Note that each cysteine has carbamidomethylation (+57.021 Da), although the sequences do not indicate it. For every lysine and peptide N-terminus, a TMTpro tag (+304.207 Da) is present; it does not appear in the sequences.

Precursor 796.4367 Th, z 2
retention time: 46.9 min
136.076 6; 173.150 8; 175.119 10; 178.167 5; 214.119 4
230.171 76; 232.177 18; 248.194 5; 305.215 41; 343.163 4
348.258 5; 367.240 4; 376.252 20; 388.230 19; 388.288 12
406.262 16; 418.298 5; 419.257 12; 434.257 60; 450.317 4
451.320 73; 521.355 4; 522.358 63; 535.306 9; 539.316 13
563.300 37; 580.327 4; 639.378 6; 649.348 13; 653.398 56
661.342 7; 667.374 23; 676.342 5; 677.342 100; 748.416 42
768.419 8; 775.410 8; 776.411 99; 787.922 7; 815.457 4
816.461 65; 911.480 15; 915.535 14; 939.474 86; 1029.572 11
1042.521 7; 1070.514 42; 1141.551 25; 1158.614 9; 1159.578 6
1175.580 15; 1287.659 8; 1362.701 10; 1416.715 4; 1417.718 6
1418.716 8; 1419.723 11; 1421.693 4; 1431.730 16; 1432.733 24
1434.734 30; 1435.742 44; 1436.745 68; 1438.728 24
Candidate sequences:
  EENVYMAK (0.99)
Mods: only the fixed ones | Precursor mass error: +1.0 ppm | Backbone bonds with an ion: 7 of 7 | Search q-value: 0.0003 | Measured neutral mass: 1590.859 Da
Fragment matches: 136.076 immonium Y, 214.119 NV internal, 305.215 whole tag, 343.163 ENV internal, 406.262 a1, 434.257 b1, 451.320 y1, 522.358 y2, 535.306 a2, 563.300 b2, 649.348 a3, 653.398 y3, 677.342 b3, 748.416 a4, 776.411 b4, 787.922 precursor-NH3 2+, 816.461 y4, 911.480 a5, 915.535 y5, 939.474 b5, 1029.572 y6, 1042.521 a6, 1070.514 b6, 1141.551 b7, 1158.614 y7

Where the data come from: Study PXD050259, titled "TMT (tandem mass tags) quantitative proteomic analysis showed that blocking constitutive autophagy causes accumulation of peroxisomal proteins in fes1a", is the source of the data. The sample is from Arabidopsis thaliana. Experimental condition: material: seedlings; medium: MS solid medium. Digest: trypsin. Spectra were recorded on Q Exactive HF using HCD fragmentation.